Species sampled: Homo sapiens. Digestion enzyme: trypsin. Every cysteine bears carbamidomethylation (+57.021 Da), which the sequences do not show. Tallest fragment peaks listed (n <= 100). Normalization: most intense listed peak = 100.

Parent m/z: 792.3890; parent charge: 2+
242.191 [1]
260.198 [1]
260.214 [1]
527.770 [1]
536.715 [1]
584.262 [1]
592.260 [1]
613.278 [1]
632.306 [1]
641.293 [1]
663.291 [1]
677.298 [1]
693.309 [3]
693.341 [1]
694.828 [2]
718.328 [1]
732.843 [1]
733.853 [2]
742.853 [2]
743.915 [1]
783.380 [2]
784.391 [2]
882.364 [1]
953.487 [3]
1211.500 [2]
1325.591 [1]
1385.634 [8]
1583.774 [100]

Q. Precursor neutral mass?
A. 1582.763 Da, the result of (m/z minus 1.00728) times 2.

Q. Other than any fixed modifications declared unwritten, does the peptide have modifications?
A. Yes. To be listed: phosphorylation on Y9.

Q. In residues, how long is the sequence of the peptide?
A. 13 amino acid residues.

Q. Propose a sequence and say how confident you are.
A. VVSEDTSHY[+79.9663]ILIK (prob. 98%)

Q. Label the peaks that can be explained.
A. y(2) = 260.198, y(8)^2 = 527.770, b(6)-H2O = 613.278, y(10)-NH3^2 = 641.293, b(7) = 718.328, y(12)-H2O^2 = 733.853, y(12)^2 = 742.853, prec-H2O^2 = 783.380, y(7) = 953.487, b(10) = 1211.500, y(11) = 1385.634, prec = 1583.774

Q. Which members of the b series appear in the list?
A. b7 and b10.

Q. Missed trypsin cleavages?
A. The peptide contains none.